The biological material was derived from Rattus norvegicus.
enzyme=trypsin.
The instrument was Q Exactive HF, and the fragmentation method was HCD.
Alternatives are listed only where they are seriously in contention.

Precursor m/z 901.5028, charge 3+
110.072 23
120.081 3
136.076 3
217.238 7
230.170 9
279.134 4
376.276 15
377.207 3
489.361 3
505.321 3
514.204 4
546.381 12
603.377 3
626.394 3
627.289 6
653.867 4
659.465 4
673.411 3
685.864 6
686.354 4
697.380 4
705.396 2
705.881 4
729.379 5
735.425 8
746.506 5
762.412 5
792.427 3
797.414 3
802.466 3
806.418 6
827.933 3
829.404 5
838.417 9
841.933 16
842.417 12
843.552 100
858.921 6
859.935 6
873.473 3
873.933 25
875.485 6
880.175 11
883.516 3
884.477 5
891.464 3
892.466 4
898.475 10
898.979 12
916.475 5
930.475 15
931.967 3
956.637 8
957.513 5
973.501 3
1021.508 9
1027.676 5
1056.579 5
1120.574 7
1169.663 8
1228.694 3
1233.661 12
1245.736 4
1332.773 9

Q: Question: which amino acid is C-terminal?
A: K, lysine.

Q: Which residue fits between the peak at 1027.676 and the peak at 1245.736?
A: Delta = 218.060; match: tryptophan (W) with dioxidation (residue mass 218.069).

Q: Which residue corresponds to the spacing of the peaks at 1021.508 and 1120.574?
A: It works out to 99.066, which fits valine (V) (residue mass 99.068).

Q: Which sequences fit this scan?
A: (tmt)-M(ox)LISSEDVLHSW(diox)AIPSLGLK(tmt)
Chance of being right: 0.90

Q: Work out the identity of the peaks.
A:
110.07 immonium H
230.17 whole tag
376.28 y1
377.21 b1
489.36 y2
514.20 int(HSW(diox)A)
546.38 y3
603.38 b3
659.47 y4
685.86 b10(2+)
729.38 b11(2+)
735.43 y11(2+)
746.51 y5
829.40 b12-H2O(2+)
838.42 b12(2+)
843.55 y6
873.93 b13(2+)
930.48 b14(2+)
956.64 y7
957.51 b7-CH4SO
1021.51 b7
1027.68 y8
1056.58 b8-CH4SO
1120.57 b8
1169.66 b9-CH4SO
1233.66 b9
1245.74 y9
1332.77 y10

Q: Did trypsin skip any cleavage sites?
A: None were missed.